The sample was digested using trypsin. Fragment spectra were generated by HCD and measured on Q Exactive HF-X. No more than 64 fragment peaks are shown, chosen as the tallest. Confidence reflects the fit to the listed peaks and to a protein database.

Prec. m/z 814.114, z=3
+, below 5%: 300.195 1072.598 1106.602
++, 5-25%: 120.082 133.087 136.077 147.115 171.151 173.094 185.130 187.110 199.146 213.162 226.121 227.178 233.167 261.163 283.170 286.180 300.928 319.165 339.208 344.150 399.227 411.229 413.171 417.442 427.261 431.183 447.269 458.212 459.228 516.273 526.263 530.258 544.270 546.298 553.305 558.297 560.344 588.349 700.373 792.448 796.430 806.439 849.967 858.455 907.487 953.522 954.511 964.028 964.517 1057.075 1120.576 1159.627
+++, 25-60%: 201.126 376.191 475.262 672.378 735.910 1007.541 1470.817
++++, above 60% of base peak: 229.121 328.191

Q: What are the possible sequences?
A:
1) DLVVSLDDLPTISTLWPQKGDK (near certain)

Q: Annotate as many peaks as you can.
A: 147.115: y1, 319.165: y3, 672.378: y6, 858.455: y7, 1072.598: y9, 1159.627: y10, 1470.817: y13, 735.910: y13++, 792.448: y14++, 849.967: y15++, 907.487: y16++, 964.028: y17++, 1007.541: y18++, 1057.075: y19++, 1106.602: y20++, 229.121: b2, 328.191: b3, 427.261: b4, 558.297: y5-NH3, 954.511: y8-NH3, 201.126: a2, 300.195: a3, 171.151: VV-CO internal, 187.110: VS internal, 199.146: VV internal, 213.162: LV internal, 226.121: PQ internal, 286.180: VVS internal, 344.150: LDD internal, 399.227: PTIS internal, 431.183: SLDD internal

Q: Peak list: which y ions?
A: y1, y3, y6, y7, y9, y10, y13, y14, y15, y16, y17, y18, y19 and y20.

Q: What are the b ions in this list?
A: b2, b3 and b4.

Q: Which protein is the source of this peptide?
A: RNA-binding protein (KII88_07650, A0AB35G144, Leuconostoc gelidum), residues 98 to 119 (not unique: other genes encoding it, 2).

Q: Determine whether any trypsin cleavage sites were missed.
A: n = 1; after K19.